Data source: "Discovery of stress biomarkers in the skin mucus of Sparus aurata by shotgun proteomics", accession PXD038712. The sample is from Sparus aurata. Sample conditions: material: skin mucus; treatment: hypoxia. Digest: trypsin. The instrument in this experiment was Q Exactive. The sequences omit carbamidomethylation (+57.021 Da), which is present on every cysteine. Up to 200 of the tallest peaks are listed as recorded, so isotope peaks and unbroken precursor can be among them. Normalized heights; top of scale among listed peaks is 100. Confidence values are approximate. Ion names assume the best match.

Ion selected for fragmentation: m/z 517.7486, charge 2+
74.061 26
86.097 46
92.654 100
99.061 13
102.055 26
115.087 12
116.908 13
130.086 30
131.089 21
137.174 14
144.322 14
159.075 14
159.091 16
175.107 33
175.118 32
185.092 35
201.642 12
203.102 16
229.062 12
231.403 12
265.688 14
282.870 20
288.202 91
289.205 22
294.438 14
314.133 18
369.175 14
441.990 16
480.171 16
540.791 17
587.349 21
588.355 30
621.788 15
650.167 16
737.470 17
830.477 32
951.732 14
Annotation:
175.118	y1 +R
288.202	y2 +I
314.133	b3 +TDP
74.061	a1
86.097	imm(L/I)
289.205	y2 isotope
Top candidate: TDPNGDFIR [90%]
Mods: none | Molecular formula: C44H67N13O16 | Theoretical neutral mass: 1033.4829 Da | Precursor mass error: -0.2 ppm | Intensity explained: 27% | Bonds covered: 3 of 8 | Order not shown by the fragments: T1-P3, N4-F7